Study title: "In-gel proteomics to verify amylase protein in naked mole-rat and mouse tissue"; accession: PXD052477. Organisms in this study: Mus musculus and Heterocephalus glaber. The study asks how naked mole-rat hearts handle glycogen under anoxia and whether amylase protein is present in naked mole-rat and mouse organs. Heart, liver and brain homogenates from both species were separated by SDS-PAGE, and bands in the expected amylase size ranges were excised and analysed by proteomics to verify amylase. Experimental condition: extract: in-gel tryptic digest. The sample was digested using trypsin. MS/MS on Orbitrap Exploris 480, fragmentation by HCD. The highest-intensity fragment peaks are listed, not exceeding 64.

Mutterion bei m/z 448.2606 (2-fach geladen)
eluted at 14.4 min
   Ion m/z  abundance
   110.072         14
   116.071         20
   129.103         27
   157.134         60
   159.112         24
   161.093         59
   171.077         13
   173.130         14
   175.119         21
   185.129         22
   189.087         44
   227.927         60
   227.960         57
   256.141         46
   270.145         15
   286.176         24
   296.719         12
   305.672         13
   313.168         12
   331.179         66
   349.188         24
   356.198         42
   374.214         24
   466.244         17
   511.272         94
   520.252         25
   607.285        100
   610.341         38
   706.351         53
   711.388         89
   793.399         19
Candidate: ALTVHQAR
Probability: 0.99
Mods: none; Formula: C38H66N14O11; Theoretical neutral mass: 894.5035 Da; Bond coverage: 5 of 7; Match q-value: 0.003; Observed mass: 894.507 Da; Termini: one end was not made by the enzyme; Order not shown by the fragments: A1-L2, Q6-A7
What each peak is:
* 175.12 = y1
* 374.21 = y3
* 511.27 = y4
* 256.14 = y4++
* 610.34 = y5
* 305.67 = y5++
* 711.39 = y6
* 356.20 = y6++
* 185.13 = b2
* 286.18 = b3
* 157.13 = a2
* 110.07 = imm(H)